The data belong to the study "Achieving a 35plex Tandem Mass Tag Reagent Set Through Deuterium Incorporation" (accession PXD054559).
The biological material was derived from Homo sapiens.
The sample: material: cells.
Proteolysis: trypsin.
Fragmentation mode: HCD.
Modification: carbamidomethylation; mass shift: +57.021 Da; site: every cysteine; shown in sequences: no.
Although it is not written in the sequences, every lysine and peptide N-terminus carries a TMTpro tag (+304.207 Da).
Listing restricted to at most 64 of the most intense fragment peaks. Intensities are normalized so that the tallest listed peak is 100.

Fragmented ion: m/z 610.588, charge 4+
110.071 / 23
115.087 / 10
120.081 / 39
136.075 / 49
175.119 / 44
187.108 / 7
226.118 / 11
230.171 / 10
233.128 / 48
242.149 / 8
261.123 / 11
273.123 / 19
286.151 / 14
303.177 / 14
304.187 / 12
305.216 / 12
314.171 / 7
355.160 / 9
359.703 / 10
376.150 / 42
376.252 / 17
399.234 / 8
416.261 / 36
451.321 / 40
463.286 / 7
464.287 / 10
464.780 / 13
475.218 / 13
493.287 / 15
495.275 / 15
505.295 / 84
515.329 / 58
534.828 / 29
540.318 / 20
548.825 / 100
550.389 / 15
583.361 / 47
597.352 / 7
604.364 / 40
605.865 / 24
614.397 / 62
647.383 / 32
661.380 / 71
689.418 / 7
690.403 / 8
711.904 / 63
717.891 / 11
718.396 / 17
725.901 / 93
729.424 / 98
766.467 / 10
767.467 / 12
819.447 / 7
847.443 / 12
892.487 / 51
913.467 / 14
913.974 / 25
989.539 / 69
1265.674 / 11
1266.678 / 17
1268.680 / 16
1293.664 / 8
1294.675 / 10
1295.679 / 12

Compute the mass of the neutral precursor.
Multiplying (m/z − 1.00728) by 4 gives a neutral mass of 2438.323 Da.

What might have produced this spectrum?
1. AEVPARPAPQEPYDVVLQR (0.99)

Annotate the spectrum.
| m/z | ion |
|---|---|
| 548.825 | b8++ |
| 729.424 | y6 |
| 725.901 | b11++ |
| 505.295 | b2 |
| 661.380 | b10++ |
| 989.539 | y8 |
| 614.397 | y5 |
| 515.329 | y4 |
| 892.487 | y7 |
| 136.075 | imm Y |
| 233.128 | internal PY-CO |
| 175.119 | y1 |
| 376.150 | internal PYD |
| 604.364 | b3 |
| 416.261 | y3 |
| 913.974 | b14++ M+1 |
| 376.252 | b1 |
| 493.287 | internal PARPA |
| 495.275 | y8++ |
| 286.151 | y2-NH3 |
| 913.467 | b14++ |
| 303.177 | y2 |
| 464.780 | b6++ |
| 475.218 | internal PYDV |
| 847.443 | b13-NH3++ |
| 305.216 | whole tag |
| 226.118 | internal PQ |
| 261.123 | internal PY |
| 355.160 | internal PQE |
| 399.234 | y3-NH3 |
| 242.149 | internal LQ |
| 597.352 | b9++ |
| 314.171 | internal DVV |

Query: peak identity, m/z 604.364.
m/z 604.364 represents b3, namely the first 3 residues (AEV), charge 1+.

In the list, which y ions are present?
y1, y2, y3, y4, y5, y6, y7 and y8.